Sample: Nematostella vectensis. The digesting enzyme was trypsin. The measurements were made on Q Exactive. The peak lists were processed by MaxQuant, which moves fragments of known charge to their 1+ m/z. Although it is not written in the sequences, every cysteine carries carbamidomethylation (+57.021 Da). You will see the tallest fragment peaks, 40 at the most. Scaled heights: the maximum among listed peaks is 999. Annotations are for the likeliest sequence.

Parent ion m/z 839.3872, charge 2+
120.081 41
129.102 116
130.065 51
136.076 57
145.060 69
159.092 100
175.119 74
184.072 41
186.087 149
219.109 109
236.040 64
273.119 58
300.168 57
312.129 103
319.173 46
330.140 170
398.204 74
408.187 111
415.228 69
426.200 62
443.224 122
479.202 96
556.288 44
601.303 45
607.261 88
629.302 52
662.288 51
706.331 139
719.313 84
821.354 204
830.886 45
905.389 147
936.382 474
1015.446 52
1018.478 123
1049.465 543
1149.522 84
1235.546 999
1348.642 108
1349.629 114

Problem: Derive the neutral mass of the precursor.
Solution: Take the m/z, subtract 1.00728, multiply what remains by 2, and you get 1676.760 Da.

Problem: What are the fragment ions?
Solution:
175.119,y1 +R
319.173,y3 +SG
479.202,y4 +C
607.261,y5 +Q
706.331,y6 +V
821.354,y7 +D
936.382,y8 +D
1049.465,y9 +L
1235.546,y10 +W
145.060,b2 +GS
330.140,b4 +GQ
443.224,b5 +I
629.302,b6 +W
184.072,b3-H2O
312.129,b4-H2O
426.200,b5-NH3
415.228,a5
186.087,internal-GQ
273.119,internal-SGQ
300.168,internal-IW
159.092,immonium W

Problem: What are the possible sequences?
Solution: GSGQIWLDDVQCSGR 99%

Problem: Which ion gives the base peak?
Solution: The peak at m/z 1235.546 is y10: the last 10 residues (WLDDVQCSGR), charge 1+.

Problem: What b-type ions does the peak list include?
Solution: b2, b4, b5 and b6.